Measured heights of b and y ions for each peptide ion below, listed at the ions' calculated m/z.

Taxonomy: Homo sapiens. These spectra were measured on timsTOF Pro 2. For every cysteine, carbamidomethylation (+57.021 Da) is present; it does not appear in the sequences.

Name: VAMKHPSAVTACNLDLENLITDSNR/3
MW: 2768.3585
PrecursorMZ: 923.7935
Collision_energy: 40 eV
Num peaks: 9
531.265 999 y9(2+)
592.269 331 y5
740.874 480 b14(2+)
854.929 545 b16(2+)
924.941 571 y16(2+)
1089.556 480 b20(2+)
1102.037 435 y20(2+)
1289.633 311 y11
1595.767 246 b15

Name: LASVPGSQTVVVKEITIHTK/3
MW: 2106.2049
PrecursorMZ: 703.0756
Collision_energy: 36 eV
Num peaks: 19
248.160 225 y2
272.160 320 b3
371.229 146 b4
385.219 259 y3
599.351 277 y5
684.417 216 y12(2+)
712.435 146 y6
748.446 204 y13(2+)
791.962 210 y14(2+)
820.473 235 y15(2+)
841.478 241 y7
868.999 999 y16(2+)
918.533 292 y17(2+)
962.049 332 y18(2+)
969.573 27 y8
997.568 177 y19(2+)
1068.641 198 y9
1138.647 165 b12
1167.710 143 y10

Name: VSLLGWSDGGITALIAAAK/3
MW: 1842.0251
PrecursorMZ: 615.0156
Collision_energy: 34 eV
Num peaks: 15
289.187 399 y3
300.192 450 b3
360.224 532 y4
470.297 180 b5
473.308 249 y5
586.392 501 y6
657.429 635 y7
687.375 600 y14(2+)
758.477 999 y8
858.436 146 b8
871.561 116 y9
872.486 369 y18(2+)
928.583 236 y10
972.479 214 b10
985.604 39 y11

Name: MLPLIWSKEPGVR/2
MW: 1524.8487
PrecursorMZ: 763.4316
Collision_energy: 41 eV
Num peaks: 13
428.262 284 y4
455.269 419 b4
557.304 374 y5
568.353 490 b5
685.399 864 y6
754.432 122 b6
772.431 722 y7
841.464 297 b7
958.510 999 y8
1071.595 702 y9
1098.602 174 b9
1184.679 451 y10
1281.731 155 y11

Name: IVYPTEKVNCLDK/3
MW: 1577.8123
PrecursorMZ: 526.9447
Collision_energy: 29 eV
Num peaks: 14
375.224 629 y3
535.254 621 y4
553.779 598 y9(2+)
602.306 850 y10(2+)
602.805 818 b10(2+)
649.297 150 y5
683.837 944 y11(2+)
733.371 999 y12(2+)
748.366 433 y6
876.461 378 y7
1005.503 503 y8
1106.551 94 y9
1203.604 165 y10
1204.603 385 b10

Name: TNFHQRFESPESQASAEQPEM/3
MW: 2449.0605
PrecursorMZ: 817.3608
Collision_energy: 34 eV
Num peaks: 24
279.101 260 y2
376.154 999 y3
392.696 29 b6(2+)
500.225 270 b4
504.212 296 y4
628.284 250 b5
633.255 316 y5
687.315 202 b11(2+)
704.292 228 y6
730.831 189 b12(2+)
791.324 104 y7
794.861 189 b13(2+)
830.379 286 b14(2+)
873.895 208 b15(2+)
909.414 426 b16(2+)
973.935 244 b17(2+)
1037.964 810 b18(2+)
1044.458 452 y18(2+)
1060.496 163 b8
1086.491 358 b19(2+)
1147.528 192 b9
1151.012 309 b20(2+)
1206.494 36 y11
1303.547 163 y12

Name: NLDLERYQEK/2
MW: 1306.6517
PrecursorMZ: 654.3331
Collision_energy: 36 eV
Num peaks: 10
343.161 999 b3
567.277 261 y4
723.378 528 y5
741.389 377 b6
852.421 230 y6
904.452 811 b7
965.505 429 y7
1032.511 403 b8
1080.532 445 y8
1161.553 361 b9

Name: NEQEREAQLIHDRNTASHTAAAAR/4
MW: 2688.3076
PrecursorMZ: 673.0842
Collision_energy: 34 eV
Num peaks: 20
317.193 293 y3
388.230 397 y4
459.267 767 y5
478.749 819 y10(2+)
560.315 283 y6
613.821 134 y12(2+)
657.295 211 b5
671.335 556 y13(2+)
697.374 237 y7
732.347 675 b12(2+)
739.864 458 y14(2+)
784.406 221 y8
786.338 268 b6
796.406 443 y15(2+)
810.398 572 b13(2+)
855.443 366 y9
953.462 530 b16(2+)
985.433 391 b8
996.978 999 b17(2+)
1098.517 309 b9

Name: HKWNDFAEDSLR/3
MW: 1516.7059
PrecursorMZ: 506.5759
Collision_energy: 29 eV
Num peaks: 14
266.161 320 b2
341.159 512 b5(2+)
375.235 443 y3
414.693 610 b6(2+)
490.262 182 y4
514.733 561 b8(2+)
566.283 290 b4
572.246 394 b9(2+)
619.305 664 y5
681.310 369 b5
690.342 999 y6
690.831 369 y11(2+)
828.379 271 b6
837.410 236 y7

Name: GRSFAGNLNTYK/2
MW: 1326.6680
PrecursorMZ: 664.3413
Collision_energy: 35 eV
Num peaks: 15
214.130 732 b2
310.176 722 y2
411.224 999 y3
519.267 732 b5
525.267 583 y4
576.289 247 b6
690.332 752 b7
752.394 732 y6
803.416 485 b8
809.415 781 y7
880.452 603 y8
917.459 425 b9
1018.506 742 b10
1114.553 583 y10
1181.570 198 b11

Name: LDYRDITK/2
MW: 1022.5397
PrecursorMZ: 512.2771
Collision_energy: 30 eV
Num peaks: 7
361.245 999 y3
632.373 496 y5
663.310 849 b5
776.394 451 b6
795.436 586 y6
877.441 158 b7
910.463 586 y7

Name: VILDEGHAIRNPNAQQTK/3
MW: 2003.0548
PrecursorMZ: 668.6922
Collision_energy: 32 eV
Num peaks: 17
213.160 524 b2
248.160 655 y2
504.278 532 y4
528.781 663 y9(2+)
575.315 328 y5
585.323 663 y10(2+)
609.833 442 b11(2+)
620.841 999 y11(2+)
689.371 483 y12(2+)
715.381 581 b13(2+)
717.882 532 y13(2+)
782.403 745 y14(2+)
786.410 524 y7
839.916 491 y15(2+)
878.958 426 b16(2+)
896.458 540 y16(2+)
953.000 287 y17(2+)

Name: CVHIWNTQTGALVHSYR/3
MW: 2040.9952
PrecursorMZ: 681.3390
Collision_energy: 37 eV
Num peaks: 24
397.165 264 b3
425.214 245 y3
456.213 504 b7(2+)
502.270 401 y9(2+)
510.249 416 b4
520.243 323 b8(2+)
562.273 999 y4
566.299 279 y10(2+)
616.823 676 y11(2+)
661.342 950 y5
691.338 455 b12(2+)
696.329 260 b5
766.884 436 y13(2+)
774.426 289 y6
810.372 269 b6
845.463 289 y7
891.955 304 y15(2+)
902.484 289 y8
911.419 392 b7
1003.532 627 y9
1131.591 191 y10
1268.584 431 b11
1346.681 215 y12
1381.668 171 b12

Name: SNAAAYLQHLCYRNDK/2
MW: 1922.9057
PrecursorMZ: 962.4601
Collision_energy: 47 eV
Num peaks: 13
344.156 529 b4
376.183 90 y3
415.194 999 b5
578.257 270 b6
695.347 330 y5
855.378 280 y6
956.458 609 b9
968.462 500 y7
1069.542 719 b10
1105.521 809 y8
1229.573 629 b11
1233.579 210 y9
1346.663 789 y10